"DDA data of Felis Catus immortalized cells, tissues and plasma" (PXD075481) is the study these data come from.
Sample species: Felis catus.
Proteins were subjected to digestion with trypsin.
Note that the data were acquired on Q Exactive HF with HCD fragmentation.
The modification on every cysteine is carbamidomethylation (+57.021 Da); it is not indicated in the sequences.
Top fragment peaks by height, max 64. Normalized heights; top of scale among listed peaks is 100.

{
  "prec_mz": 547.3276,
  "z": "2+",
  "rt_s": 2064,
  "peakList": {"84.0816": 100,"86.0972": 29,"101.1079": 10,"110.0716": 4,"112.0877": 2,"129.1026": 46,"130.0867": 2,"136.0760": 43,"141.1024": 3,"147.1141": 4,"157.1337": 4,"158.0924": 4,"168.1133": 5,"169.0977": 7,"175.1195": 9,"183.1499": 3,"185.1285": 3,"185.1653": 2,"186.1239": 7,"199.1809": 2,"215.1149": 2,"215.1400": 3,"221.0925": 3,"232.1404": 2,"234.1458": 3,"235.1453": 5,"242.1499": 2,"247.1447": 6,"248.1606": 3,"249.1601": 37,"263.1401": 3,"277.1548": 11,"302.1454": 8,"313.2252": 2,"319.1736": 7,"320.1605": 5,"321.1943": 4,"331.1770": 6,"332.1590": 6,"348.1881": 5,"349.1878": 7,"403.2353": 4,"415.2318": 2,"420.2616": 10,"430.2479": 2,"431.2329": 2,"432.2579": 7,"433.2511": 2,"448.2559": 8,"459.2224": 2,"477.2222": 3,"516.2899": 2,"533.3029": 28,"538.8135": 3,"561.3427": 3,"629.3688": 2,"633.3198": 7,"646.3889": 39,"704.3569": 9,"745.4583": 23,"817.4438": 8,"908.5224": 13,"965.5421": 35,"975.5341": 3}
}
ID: KGYVITISGR
Certainty: confident
Other contenders: n/a
Elemental formula: C49H84N14O14
Mass error: +10.5 ppm
Explained intensity: 72%
Bond coverage: 9 of 9
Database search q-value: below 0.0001
From protein: HotDog ACOT-type domain-containing protein (ACOT7, A0ABI8AFG7)
Organism: Felis catus
Precursor neutral mass: 1092.641 Da
Marked peaks: {"imm. K-NH3": 84.08, "imm. L/I": 86.10, "a1+": 101.11, "imm. R-NH3": 112.09, "imm. Y": 136.08, "y1-NH3+": 158.09, "b2-H2O+": 168.11, "b2-NH3+": 169.10, "y1+": 175.12, "b2+": 186.12, "y2-NH3+": 215.11, "int. IT": 215.14, "int. GY": 221.09, "y2+": 232.14, "int. YV-CO": 235.15, "int. YV": 263.14, "y3-NH3+": 302.15, "y3+": 319.17, "int. GYV": 320.16, "a3+": 321.19, "b3-H2O+": 331.18, "b3-NH3+": 332.16, "b3+": 349.19, "y4-NH3+": 415.23, "a4+": 420.26, "b4-H2O+": 430.25, "b4-NH3+": 431.23, "y4+": 432.26, "b4+": 448.26, "y5+": 533.30, "p-NH3++": 538.81, "b5+": 561.34, "y6-NH3+": 629.37, "y6+": 646.39, "y7+": 745.46, "y8+": 908.52, "y9+": 965.54}